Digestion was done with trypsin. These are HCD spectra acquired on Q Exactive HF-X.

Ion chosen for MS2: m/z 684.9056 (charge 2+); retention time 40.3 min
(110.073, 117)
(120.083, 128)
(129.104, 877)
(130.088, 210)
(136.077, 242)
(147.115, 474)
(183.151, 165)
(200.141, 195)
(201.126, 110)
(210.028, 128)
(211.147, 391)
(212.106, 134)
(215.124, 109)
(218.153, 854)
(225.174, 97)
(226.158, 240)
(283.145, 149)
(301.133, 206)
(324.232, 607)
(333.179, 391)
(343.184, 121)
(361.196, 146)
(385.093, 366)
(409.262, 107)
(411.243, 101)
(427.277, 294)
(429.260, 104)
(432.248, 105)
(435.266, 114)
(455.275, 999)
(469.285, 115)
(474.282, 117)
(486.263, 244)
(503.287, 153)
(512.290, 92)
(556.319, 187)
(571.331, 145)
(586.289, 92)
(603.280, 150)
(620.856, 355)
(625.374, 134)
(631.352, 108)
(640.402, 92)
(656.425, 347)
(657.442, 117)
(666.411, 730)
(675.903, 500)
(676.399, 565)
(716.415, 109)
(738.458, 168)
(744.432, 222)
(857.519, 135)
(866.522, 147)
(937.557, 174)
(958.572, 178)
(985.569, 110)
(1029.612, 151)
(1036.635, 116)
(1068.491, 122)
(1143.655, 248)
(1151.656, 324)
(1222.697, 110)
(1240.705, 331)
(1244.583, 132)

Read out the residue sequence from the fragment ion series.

The precursor is at m/z 684.9056, its charge is 2+, and its neutral mass is 1367.797 Da.

y series (read from the C-terminus; start 19.018, water plus a proton):
y1 147.115: +128.097 = K
y2 218.153: +71.038 = A
y3 333.179: +115.026 = D
y4 432.248: +99.069 = V
y5 503.287: +71.039 = A
y6 631.352: +128.065 = Q
y7 744.432: +113.080 = L/I
y8 857.519: +113.087 = L/I
y9 958.572: +101.053 = T
y10 1029.612: +71.040 = A
y11 1143.655: +114.043 = N
y12 1240.705: +97.050 = P
From: last y ion; to: whole peptide (MH+); difference: 128.10 = K

Take a proton (1.007) as the start and read the b series from the N-terminus:
b2 226.158: +225.151 = a gap that fits K + P (order open)
b4 411.243: +185.085 = a gap that fits A + N, or G + Q (order open)
b5 512.290: +101.047 = T
b6 625.374: +113.084 = L/I
b7 738.458: +113.084 = L/I
b8 866.522: +128.064 = Q
b9 937.557: +71.035 = A
b10 1036.635: +99.078 = V
b11 1151.656: +115.021 = D
b12 1222.697: +71.041 = A
Last b ion to whole peptide (MH+, less water): 128.10 = K

The peptide in the match is KPNATILQAVDAK, at 1367.777 Da by calculation. These steps cannot tell L from I.

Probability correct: 0.99
Interpreted peaks: 129.104 y1-H2O, 218.153 y2, 676.399 p-NH3++, 675.903 p-H2O++, 147.115 y1, 333.179 y3, 620.856 y12++, 1240.705 y12, 1151.656 b11, 1143.655 y11, 486.263 y5-NH3, 226.158 b2, 744.432 y7, 130.088 y1-NH3, 200.141 y2-H2O, 958.572 y9, 937.557 b9, 738.458 b7, 503.287 y5, 1029.612 y10, 283.145 PNA internal, 866.522 b8, 857.519 y8, 625.374 b6, 212.106 PN internal, 1036.635 b10, 469.285 b9++, 1222.697 b12, 201.126 y2-NH3, 631.352 y6, 432.248 y4, 429.260 y8++, 411.243 b4, 512.290 b5